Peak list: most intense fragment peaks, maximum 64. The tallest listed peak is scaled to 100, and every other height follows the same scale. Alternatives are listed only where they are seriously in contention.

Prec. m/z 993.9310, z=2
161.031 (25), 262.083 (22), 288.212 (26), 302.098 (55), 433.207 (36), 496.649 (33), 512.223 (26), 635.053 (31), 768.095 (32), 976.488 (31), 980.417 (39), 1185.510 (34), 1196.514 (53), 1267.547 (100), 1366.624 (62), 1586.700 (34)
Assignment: GEDVGYVASEITMSDEER
How sure: highly likely
Formula: C81H127N21O35S; Explained intensity: 59%; Measured neutral mass: 1985.847 Da
Fragment assignments:
b3: 302.10
y3: 433.21
y8: 980.42
y10: 1196.51
y11: 1267.55
y12: 1366.62
y14: 1586.70

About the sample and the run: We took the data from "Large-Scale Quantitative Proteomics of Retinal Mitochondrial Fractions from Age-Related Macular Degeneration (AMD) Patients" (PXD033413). This one is from Homo sapiens. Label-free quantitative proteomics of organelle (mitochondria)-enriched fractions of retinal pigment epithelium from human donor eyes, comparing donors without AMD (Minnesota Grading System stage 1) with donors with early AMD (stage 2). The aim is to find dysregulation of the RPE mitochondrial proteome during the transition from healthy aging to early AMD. Recorded for this sample: material: retinal pigment epithelium, organelle-enriched fraction; clinical group: early AMD (Minnesota Grading System stage 2). Protease used: trypsin. MS instrument: Orbitrap Fusion Lumos.